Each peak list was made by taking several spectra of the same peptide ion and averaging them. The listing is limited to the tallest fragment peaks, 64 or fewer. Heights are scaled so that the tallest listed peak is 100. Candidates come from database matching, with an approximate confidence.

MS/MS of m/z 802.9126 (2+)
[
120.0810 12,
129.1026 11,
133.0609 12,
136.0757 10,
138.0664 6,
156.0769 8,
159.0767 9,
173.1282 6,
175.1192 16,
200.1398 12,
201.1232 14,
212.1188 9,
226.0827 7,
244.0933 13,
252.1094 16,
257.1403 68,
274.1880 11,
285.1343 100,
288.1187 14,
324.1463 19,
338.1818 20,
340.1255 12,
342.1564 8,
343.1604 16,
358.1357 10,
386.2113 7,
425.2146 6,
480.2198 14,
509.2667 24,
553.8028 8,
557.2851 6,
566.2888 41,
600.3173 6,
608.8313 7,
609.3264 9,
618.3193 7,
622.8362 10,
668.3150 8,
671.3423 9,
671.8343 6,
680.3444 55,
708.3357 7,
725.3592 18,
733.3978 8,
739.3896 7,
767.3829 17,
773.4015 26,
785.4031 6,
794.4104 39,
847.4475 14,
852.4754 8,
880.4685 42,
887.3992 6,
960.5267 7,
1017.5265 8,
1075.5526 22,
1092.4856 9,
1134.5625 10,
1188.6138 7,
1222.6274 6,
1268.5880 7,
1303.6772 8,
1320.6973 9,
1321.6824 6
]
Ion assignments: 133.0609 y1 | 725.3592 y6 | 1320.6973 y12 | 285.1343 b2 | 342.1564 b3 | 668.3150 b6 | 767.3829 b7 | 880.4685 b8 | 1017.5265 b9 | 509.2667 b9 2+ | 566.2888 b10 2+ | 622.8362 b11 2+ | 680.3444 b12 2+ | 343.1604 y3-H2O | 708.3357 y6-NH3 | 324.1463 b3-H2O | 557.2851 b10-H2O 2+ | 671.3423 b12-H2O 2+ | 671.8343 b12-NH3 2+ | 257.1403 a2 | 739.3896 a7 | 852.4754 a8 | 252.1094 internal HN | 480.2198 internal HNID | 120.0810 Imm-F | 1321.6824 y12 iso1
Peptide: HFGPTQVLHNIDLN
Certainty: 0.99
Also possible: none
Modified residues: none
Formula: C72H109N21O21
Monoisotopic mass: 1603.8107 Da
Intensity explained: 57%
Protein: Glutamine transport ATP-binding protein GlnQ (glnQ, P10346)
Location: 10-23
Taxon: Escherichia coli
Stretches of unproven order: H1-F2, P4-Q6

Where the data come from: Origin (species): Escherichia coli. Fragment ions were generated by HCD.